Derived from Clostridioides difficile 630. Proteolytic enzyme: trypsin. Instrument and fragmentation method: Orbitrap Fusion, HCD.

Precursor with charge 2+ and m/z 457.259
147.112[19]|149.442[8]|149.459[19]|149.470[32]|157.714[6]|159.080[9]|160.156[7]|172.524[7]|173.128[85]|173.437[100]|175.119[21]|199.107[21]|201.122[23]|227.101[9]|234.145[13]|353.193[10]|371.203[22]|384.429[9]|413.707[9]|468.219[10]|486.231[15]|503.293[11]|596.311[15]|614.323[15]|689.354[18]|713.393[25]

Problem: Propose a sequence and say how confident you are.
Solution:
1. SLVKDHSK | very strong, 99%

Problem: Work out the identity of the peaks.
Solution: 147.112 is y1+ | 173.128 is a2+ | 201.122 is b2+ | 234.145 is y2+ | 353.193 is y3-H2O+ | 371.203 is y3+ | 468.219 is y4-H2O+ | 486.231 is y4+ | 596.311 is y5-H2O+ | 614.323 is y5+ | 713.393 is y6+